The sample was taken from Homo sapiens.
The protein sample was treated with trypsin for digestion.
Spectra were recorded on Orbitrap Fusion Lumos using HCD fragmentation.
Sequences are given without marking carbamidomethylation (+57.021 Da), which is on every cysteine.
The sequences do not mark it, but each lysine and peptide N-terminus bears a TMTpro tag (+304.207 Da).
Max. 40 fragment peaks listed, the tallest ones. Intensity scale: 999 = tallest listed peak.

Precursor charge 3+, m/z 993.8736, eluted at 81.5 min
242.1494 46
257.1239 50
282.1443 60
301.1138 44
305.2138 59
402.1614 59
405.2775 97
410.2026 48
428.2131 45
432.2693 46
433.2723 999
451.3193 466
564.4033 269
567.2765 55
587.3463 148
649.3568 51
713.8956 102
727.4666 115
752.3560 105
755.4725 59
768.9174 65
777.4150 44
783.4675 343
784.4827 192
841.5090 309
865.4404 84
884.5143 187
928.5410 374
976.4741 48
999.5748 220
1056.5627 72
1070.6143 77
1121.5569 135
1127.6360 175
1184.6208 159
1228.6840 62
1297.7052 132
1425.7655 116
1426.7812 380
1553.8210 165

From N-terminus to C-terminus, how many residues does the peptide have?
Residues: 24.

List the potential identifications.
QPGPVTN(deam)GQLQQPTTGAASGGYIK - 95%

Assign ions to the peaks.
y1 +K 451.3193, y2 +I 564.4033, y3 +Y 727.4666, y4 +G 784.4827, y5 +G 841.5090, y6 +S 928.5410, y7 +A 999.5748, y8 +A 1070.6143, y9 +G 1127.6360, y10 +T 1228.6840, y12 +PT 1426.7812, y12²⁺ 713.8956, b1 +Q 433.2723, b3 +PG 587.3463, b5 +PV 783.4675, b6 +T 884.5143, b8 +N(deam)G 1056.5627, b9 +Q 1184.6208, b10 +L 1297.7052, b11 +Q 1425.7655, b12 +Q 1553.8210, y13-H2O²⁺ 768.9174, a1 405.2775, a5 755.4725, internal-QL 242.1494, internal-QQ 257.1239, internal-N(deam)GQ 301.1138, internal-TN(deam)GQ 402.1614, internal-QPTT 428.2131, internal-PGPVTN(deam) 567.2765, whole tag 305.2138

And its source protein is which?
Synaptosomal-associated protein 23 (SNAP23, O00161), residues 118 to 141.

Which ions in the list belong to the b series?
b1, b3, b5, b6, b8, b9, b10, b11 and b12.